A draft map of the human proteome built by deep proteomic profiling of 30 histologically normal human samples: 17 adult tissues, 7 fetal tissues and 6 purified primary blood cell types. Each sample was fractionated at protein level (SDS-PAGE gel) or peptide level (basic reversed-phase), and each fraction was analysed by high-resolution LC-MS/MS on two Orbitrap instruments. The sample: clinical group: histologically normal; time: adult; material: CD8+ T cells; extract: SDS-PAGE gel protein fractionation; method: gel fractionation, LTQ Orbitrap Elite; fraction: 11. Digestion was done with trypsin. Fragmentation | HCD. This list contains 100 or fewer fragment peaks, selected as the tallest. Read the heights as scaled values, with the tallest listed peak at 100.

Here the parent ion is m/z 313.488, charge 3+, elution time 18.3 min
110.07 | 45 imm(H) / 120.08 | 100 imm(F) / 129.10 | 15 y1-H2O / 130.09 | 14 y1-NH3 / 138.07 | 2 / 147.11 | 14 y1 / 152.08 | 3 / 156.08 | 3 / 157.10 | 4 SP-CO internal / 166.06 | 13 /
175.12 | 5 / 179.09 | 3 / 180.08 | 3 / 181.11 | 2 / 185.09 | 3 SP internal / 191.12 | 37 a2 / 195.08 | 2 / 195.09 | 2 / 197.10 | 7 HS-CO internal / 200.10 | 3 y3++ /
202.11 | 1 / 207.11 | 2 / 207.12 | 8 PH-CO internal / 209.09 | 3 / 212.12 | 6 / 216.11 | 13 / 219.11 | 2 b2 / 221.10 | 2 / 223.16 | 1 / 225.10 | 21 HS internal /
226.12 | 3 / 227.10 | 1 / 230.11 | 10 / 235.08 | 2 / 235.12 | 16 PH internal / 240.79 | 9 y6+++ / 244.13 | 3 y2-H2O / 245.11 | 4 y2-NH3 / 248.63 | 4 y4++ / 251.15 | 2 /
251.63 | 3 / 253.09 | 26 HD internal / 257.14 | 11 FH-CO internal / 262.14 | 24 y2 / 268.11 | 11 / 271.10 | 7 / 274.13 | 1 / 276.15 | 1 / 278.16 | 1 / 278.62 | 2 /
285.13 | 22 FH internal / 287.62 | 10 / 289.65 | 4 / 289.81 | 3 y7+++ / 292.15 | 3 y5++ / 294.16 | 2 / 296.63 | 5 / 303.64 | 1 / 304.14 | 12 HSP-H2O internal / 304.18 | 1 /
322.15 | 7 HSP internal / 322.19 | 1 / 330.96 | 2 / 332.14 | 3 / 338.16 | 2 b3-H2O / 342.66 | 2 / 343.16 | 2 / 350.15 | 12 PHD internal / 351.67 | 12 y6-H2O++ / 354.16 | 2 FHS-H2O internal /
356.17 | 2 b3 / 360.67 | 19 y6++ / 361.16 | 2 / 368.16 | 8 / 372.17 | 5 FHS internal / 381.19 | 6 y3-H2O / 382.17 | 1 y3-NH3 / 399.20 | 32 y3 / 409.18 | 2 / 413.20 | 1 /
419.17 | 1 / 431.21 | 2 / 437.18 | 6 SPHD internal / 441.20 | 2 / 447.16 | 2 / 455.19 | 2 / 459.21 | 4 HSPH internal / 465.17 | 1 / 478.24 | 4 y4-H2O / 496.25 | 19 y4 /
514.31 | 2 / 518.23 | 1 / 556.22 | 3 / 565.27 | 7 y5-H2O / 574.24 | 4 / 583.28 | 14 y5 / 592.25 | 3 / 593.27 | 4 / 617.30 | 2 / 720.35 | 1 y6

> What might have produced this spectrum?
{"AFHSPHDK": 0.99}